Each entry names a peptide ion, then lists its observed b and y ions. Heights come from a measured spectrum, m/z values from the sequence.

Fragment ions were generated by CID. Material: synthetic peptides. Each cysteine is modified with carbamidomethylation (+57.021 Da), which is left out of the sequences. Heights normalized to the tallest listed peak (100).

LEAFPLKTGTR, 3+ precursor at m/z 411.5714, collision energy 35
167.10 1 y3^2
175.12 1 y1
217.62 1 y4^2
243.13 14 b2
276.17 1 y2
281.67 1 y5^2
314.17 1 b3
333.19 1 y3
338.21 1 y6^2
386.74 11 y7^2
434.24 2 y4
460.27 5 y8^2
461.24 2 b4
479.27 1 b9^2
495.79 100 y9^2
558.29 1 b5
560.31 30 y10^2
562.33 1 y5
671.38 1 b6
675.41 1 y6
772.47 1 y7
799.47 1 b7

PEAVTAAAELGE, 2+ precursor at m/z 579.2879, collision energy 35
205.08 8 y2
227.10 1 b2
298.14 3 b3
318.17 14 y3
397.21 15 b4
447.21 43 y4
498.26 7 b5
518.25 89 y5
569.29 20 b6
589.28 19 y6
640.33 100 b7
660.32 8 y7
711.37 55 b8
761.37 20 y8
840.41 28 b9
860.44 3 y9
931.47 1 y10
953.49 26 b10
1010.52 14 b11
1060.52 1 y11

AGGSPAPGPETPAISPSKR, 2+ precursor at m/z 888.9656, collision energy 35
273.12 1 b4
303.21 1 y2
370.17 2 b5
390.25 1 y3
441.21 5 b6
478.78 1 y9^2
487.30 10 y4
538.26 1 b7
543.30 1 y10^2
574.33 25 y5
591.83 4 y11^2
595.28 2 b8
620.34 3 y12^2
668.86 100 y13^2
687.41 5 y6
692.34 1 b9
704.38 3 y14^2
752.91 39 y15^2
758.45 2 y7
796.43 6 y16^2
821.38 4 b10
824.94 7 y17^2
853.45 4 y18^2
855.50 38 y8
922.43 4 b11
956.55 15 y9
1019.48 1 b12
1085.59 1 y10
1090.52 1 b13
1182.65 14 y11
1203.60 10 b14
1239.67 7 y12
1290.63 4 b15
1336.72 64 y13
1407.76 2 y14
1474.72 1 b17
1504.81 4 y15
1591.84 1 y16
1602.81 2 b18

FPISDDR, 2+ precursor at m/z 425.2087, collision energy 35
175.12 8 y1
245.13 19 b2
290.15 40 y2
303.15 7 y5^2
351.67 100 y6^2
358.21 8 b3
405.17 5 y3
445.24 1 b4
492.20 42 y4
560.27 27 b5
605.29 60 y5
675.30 4 b6
702.34 13 y6

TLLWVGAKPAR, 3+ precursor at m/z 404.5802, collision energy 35
172.11 1 y3^2
175.12 1 y1
215.14 100 b2
236.16 1 y4^2
246.16 1 y2
271.67 1 y5^2
300.18 5 y6^2
328.22 10 b3
343.21 4 y3
349.72 8 y7^2
435.27 1 b8^2
442.76 3 y8^2
471.30 1 y4
514.30 1 b4
519.31 1 b10^2
542.34 1 y5
555.84 21 y10^2
599.36 2 y6
613.37 1 b5
670.39 1 b6
698.43 1 y7
741.43 1 b7
884.51 1 y8